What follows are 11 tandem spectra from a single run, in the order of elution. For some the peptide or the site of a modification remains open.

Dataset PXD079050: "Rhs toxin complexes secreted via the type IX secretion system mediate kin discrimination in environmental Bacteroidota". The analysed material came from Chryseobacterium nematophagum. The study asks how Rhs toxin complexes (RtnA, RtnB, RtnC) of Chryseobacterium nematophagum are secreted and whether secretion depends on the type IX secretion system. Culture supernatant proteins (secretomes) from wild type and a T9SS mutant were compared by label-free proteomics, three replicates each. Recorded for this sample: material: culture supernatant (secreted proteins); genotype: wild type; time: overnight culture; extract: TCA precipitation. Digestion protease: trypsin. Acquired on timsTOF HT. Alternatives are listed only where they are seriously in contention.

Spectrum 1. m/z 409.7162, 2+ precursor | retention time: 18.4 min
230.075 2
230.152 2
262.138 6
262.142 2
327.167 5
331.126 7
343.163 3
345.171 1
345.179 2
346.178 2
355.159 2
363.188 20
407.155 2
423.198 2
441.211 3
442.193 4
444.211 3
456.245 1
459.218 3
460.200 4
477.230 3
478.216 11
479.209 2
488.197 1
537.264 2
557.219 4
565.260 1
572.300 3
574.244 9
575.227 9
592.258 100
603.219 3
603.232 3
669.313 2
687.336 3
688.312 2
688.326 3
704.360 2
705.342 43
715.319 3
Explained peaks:
230.08: internal ND
230.15: internal TK
262.14: y2
331.13: internal NDT
343.16: internal IND
345.18: y3-H2O
363.19: y3
444.21: internal INDT
456.25: b4
459.22: internal NDTK
460.20: y4-H2O
478.22: y4
574.24: y5-H2O
575.23: y5-NH3
592.26: y5
687.34: y6-H2O
688.31: y6-NH3
705.34: y6
Ranking:
#1 LINDTKD: 99%
Mass error: -0.4 ppm

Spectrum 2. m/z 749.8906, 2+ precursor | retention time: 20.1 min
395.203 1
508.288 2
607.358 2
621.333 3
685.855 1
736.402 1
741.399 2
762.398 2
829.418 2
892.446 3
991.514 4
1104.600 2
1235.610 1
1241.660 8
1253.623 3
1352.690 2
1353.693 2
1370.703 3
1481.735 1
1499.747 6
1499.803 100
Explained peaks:
508.29: b4
607.36: b5
621.33: y11^2+
685.86: y12^2+
736.40: b6
741.40: p-NH3^2+
892.45: y8
991.51: y9
1104.60: y10
1235.61: b11-H2O
1241.66: y11
1253.62: b11
1352.69: b12
1353.69: y12-NH3
1370.70: y12
Ranking:
#1 KEHLVEATN(+0.98)TEVK: 85%
Mass error: -0.6 ppm

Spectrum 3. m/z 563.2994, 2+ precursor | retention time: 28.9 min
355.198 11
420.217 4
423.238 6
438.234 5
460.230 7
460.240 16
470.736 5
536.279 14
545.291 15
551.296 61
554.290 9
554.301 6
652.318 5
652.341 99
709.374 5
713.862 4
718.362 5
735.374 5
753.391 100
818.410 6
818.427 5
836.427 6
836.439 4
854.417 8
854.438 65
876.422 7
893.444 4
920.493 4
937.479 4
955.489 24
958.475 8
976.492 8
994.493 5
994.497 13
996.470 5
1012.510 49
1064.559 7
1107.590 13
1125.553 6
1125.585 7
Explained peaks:
355.20: b4-H2O
423.24: y3
551.30: y5
554.29: p-H2O^2+
652.34: y6
735.37: y7-H2O
753.39: y7
836.43: y8-H2O
854.44: y8
937.48: y9-H2O
955.49: y9
994.50: y10-H2O
1012.51: y10
Ranking:
#1 LGTTTTGATFR: 99%
Mass error: +1.5 ppm
Taxon: Chryseobacterium nematophagum

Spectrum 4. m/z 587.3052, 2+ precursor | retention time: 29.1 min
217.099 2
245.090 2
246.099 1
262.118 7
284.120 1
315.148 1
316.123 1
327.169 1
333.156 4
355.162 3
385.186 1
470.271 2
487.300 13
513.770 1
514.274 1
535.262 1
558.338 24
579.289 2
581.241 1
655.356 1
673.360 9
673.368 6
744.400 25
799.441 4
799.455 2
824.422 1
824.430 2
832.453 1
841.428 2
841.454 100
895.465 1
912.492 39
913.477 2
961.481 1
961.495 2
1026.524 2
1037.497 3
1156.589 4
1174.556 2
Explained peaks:
245.09: b2-NH3
262.12: b2
315.15: b3-H2O
333.16: b3
355.16: internal APAD
470.27: y4-NH3
487.30: y4
513.77: y10^2+
514.27: y10^2+ isotope
558.34: y5
655.36: y6-H2O
673.36: y6
744.40: y7
824.43: y8-NH3
841.45: y8
895.47: y9-NH3
912.49: y9
1026.52: y10
Ranking:
#1 FNAPADAPSKR: 99%
Mass error: +1.7 ppm

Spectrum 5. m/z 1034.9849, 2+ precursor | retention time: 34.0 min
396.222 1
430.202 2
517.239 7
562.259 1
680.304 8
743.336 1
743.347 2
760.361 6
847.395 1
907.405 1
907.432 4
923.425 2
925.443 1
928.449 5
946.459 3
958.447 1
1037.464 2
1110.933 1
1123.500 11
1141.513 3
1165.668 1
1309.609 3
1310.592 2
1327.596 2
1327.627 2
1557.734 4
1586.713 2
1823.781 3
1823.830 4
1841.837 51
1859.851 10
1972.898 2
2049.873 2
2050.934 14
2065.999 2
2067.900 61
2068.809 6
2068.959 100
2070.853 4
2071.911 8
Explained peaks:
396.22: b4
430.20: y4
517.24: y5
562.26: y10^2+
680.30: y6
743.34: b7-NH3
760.36: b7
847.40: b8
907.43: y8
928.45: b9-H2O
946.46: b9
1123.50: y10
1309.61: y12
1586.71: y14
1823.83: y17-H2O
1841.84: y17
2068.96: p
Ranking:
#1 LNPASNYSVSEQVYST(-18.01)GDR: 50%
#2 LNPASNYSVSEQVYSTGD(-18.01)R: 30%
#3 LNPASNYSVSEQVYS(-18.01)TGDR: 5%
Localization is not certain.

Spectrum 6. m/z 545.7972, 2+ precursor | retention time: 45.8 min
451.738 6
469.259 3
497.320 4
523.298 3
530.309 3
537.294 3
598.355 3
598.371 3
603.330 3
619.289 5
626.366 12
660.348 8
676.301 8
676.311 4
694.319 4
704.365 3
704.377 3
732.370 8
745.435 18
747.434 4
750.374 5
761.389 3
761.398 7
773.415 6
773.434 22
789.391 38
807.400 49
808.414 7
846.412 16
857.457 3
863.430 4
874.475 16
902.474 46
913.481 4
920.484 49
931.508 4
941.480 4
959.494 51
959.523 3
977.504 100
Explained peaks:
451.74: b8^2+
497.32: b5
598.37: a6
626.37: b6
732.37: y6-H2O
745.44: a7
750.37: y6
773.43: b7
789.39: y7-H2O
807.40: y7
874.48: a8
902.47: b8
920.48: y8
941.48: b9-H2O
959.49: b9
977.50: y9
Ranking:
#1 LGLGREFEGL: 99%
Mass error: -1.8 ppm
Taxon: Chryseobacterium nematophagum

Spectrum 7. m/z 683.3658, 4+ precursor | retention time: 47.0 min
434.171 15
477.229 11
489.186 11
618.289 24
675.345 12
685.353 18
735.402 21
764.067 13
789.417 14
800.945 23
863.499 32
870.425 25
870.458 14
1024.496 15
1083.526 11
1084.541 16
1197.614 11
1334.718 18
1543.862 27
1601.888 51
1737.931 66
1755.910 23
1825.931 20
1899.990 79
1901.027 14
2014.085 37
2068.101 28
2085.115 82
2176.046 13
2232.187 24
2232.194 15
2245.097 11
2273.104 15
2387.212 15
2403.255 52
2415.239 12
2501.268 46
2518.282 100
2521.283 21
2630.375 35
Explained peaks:
434.17: internal DNGF
735.40: y6
800.95: y14^2+
863.50: y7
1543.86: y13
1737.93: y15
1901.03: y16
2014.09: y17
2068.10: y18-NH3
2085.12: y18
2232.19: y19
2403.26: y21
2501.27: y22-NH3
2518.28: y22
Ranking:
#1 VIDNGFAIYHGPINQ(+0.98)NLKFENVVK: 35%
#2 VIDNGFAIYHGPIN(+0.98)QNLKFENVVK: 25%
#3 VIDNGFAIYHGPINQN(+0.98)LKFENVVK: 25%
Localization is not certain.

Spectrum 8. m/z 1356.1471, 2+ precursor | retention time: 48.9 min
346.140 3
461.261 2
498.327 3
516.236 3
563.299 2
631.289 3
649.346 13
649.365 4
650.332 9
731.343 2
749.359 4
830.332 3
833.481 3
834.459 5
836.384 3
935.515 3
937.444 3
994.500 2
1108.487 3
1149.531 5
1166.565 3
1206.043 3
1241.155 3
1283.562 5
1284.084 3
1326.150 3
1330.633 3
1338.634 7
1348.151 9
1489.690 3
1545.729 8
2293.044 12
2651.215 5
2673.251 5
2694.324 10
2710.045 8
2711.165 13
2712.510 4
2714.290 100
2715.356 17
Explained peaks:
516.24: b5-H2O
631.29: b6-NH3
649.35: y6
731.34: b7-H2O
749.36: b7
833.48: y8
836.38: b8
937.44: b9
1149.53: b12-NH3
1545.73: y14
2293.04: y22
Ranking:
#1 FGTIN(+0.98)NTSTGTAGYEDFTAISTNVTK: 50%
#2 FGTINN(+0.98)TSTGTAGYEDFTAISTNVTK: 30%
Localization is not certain.
Taxon: Chryseobacterium nematophagum

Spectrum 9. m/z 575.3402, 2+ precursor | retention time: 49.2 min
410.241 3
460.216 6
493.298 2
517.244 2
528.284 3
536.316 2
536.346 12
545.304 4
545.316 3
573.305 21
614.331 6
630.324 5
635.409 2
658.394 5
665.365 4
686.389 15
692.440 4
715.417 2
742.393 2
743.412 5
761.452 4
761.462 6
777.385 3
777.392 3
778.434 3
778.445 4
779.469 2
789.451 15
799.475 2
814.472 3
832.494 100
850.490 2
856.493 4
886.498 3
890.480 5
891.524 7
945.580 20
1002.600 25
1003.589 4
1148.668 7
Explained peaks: none made
Ranking: no reliable match

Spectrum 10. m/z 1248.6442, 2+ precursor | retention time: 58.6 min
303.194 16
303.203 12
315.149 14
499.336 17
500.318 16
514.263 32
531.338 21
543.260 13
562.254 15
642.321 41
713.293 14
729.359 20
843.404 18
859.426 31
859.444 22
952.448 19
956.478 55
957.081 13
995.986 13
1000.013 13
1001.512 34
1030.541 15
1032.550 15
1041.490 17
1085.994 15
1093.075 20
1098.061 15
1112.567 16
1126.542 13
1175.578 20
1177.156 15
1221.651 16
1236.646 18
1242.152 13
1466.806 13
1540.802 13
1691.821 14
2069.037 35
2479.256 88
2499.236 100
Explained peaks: none made
Ranking: no reliable match

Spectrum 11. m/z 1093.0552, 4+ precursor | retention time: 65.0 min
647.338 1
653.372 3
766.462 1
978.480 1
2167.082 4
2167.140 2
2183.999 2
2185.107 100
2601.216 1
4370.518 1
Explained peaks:
2167.08: y19-H2O
2167.14: b19-H2O
2185.11: b19
Ranking:
#1 DTLTGEVNFLKYLFLTELSQVQTHISDTNVILSMDNNR: 60%